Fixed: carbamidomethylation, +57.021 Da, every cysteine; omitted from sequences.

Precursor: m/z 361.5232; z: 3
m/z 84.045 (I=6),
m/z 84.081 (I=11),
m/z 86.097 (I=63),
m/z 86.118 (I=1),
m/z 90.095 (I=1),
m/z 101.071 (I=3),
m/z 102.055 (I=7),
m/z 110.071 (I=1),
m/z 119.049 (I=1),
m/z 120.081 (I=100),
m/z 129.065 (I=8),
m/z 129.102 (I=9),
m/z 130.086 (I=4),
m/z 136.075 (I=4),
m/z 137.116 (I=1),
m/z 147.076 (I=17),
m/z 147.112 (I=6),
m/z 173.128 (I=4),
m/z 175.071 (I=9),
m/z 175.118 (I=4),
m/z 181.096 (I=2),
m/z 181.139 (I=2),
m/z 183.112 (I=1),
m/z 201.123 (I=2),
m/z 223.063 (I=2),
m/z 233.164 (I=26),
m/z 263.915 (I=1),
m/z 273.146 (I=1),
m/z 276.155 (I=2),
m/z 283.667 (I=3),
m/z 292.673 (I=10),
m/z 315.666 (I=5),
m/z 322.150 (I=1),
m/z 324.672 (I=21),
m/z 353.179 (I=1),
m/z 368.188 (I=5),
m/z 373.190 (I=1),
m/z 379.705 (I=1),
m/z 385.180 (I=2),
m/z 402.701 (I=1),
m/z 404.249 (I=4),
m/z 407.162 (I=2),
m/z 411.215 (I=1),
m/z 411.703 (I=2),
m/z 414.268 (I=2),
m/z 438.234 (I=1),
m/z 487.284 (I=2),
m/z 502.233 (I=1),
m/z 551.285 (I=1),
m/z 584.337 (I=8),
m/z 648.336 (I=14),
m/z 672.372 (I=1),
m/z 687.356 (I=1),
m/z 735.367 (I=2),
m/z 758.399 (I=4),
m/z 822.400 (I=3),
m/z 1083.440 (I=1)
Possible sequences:
- FISSPM[Oxidation]KEK	0.99
Elemental formula: C48H79N11O15S
Bond coverage: 7 of 8
Protein: Cation-independent mannose-6-phosphate receptor (IGF2R, P11717)
Species: Homo sapiens
Measured neutral mass: 1081.548 Da
Peak labels: 84.045 (Imm-E-H2O); 84.081 (Imm-K-NH3); 86.097 (Imm-L/I); 102.055 (Imm-E); 120.081 (Imm-F); 129.102 (y1-H2O); 130.086 (y1-NH3); 147.076 (SS-CO internal); 147.112 (y1); 173.128 (IS-CO internal); 175.071 (SS internal); 183.112 (IS-H2O internal); 201.123 (IS internal); 233.164 (a2); 276.155 (y2); 292.673 (y5-CH4SO++); 315.666 (y5-H2O++); 324.672 (y5++); 368.188 (y6++); 373.190 (PM[Oxidation]K internal); 379.705 (y7-CH4SO++); 402.701 (y7-H2O++); 404.249 (y3); 411.703 (y7++); 487.284 (y4-CH4SO); 502.233 (PM[Oxidation]KE internal); 551.285 (y4); 584.337 (y5-CH4SO); 648.336 (y5); 735.367 (y6); 758.399 (y7-CH4SO); 822.400 (y7)

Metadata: Derived from Homo sapiens. Recorded for this sample: strain: MDA-MB-231; material: conditioned medium (secretome); method: SILAC, Q Exactive. Digested with trypsin. MS2 fragmentation method: HCD.